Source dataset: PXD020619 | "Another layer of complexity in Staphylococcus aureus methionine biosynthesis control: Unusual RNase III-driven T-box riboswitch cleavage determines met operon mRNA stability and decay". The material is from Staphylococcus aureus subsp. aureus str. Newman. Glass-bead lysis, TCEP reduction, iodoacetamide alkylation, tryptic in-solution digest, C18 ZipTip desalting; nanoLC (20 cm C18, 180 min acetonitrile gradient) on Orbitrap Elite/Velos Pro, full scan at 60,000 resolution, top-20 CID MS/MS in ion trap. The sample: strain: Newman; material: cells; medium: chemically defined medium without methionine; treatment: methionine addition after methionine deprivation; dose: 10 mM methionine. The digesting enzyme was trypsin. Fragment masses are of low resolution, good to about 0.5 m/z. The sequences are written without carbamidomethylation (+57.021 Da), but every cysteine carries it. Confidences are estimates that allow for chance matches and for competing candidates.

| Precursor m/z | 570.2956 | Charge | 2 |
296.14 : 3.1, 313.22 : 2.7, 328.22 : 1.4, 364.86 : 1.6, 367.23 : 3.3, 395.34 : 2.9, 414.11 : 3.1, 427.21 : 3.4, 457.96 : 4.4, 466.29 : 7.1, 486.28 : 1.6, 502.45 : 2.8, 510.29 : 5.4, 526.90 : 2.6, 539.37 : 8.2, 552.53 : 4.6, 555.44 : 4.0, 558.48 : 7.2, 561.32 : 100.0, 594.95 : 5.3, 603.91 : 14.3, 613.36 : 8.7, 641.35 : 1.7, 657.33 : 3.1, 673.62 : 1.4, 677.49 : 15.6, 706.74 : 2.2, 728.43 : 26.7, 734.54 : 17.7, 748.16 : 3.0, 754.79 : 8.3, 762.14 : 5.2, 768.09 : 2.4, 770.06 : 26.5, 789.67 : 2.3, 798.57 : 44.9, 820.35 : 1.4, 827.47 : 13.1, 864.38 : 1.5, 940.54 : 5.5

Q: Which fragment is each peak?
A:
- y(3) +YQR, 466.29
- y(4) +F, 613.36
- y(5) +D, 728.43
- y(6) +V, 827.47
- y(7) +I, 940.54
- b(3) +QAI, 313.22
- b(3)-NH3, 296.14
- b(4)-NH3, 395.34
- b(5)-NH3, 510.29
- b(6)-NH3, 657.33
- parent-H2O++, 561.32

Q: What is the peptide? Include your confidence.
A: {"QAIVDFYQR": "almost certain, 99%"}